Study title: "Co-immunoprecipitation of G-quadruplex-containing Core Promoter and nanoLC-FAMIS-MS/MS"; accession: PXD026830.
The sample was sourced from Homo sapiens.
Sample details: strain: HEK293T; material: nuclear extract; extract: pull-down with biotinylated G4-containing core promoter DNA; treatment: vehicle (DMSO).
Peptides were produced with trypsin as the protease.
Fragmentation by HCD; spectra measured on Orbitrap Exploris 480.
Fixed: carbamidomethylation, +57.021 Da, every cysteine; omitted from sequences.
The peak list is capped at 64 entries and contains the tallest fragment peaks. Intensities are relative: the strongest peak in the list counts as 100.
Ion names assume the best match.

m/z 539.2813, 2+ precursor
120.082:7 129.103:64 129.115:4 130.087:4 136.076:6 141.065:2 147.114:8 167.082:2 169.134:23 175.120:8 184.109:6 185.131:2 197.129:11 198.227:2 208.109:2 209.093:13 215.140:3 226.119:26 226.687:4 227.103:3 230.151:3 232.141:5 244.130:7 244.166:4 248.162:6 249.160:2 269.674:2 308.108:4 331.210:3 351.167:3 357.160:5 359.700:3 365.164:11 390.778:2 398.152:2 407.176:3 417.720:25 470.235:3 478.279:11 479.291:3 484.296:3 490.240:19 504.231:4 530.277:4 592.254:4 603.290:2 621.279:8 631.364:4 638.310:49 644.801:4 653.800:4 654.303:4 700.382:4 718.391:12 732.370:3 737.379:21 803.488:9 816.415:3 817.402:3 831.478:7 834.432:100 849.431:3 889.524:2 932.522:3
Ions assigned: 175.120 y1 | 232.141 y2 | 331.210 y3 | 478.279 y4 | 638.310 y5 | 737.379 y6 | 834.432 y7 | 417.720 y7 2+ | 244.130 b2 | 621.279 y5-NH3 | 817.402 y7-NH3 | 226.119 b2-H2O | 227.103 b2-NH3 | 530.277 precursor-H2O 2+ | 169.134 PV-CO internal | 197.129 PV internal | 308.108 CF internal | 357.160 PVC internal | 407.176 VCF internal | 504.231 PVCF internal | 120.082 immonium F | 129.115 immonium R
Proposed peptide: DKPVCFVGR [secure]
Modified residues: only the fixed ones | Molecular formula: C47H76N14O13S | Calculated mass: 1076.5437 Da | Precursor error: +4.0 ppm | Explained intensity: 57% | Species: Homo sapiens | Cleavage: one end was not made by the enzyme | Residues whose order the peaks leave open: D1-K2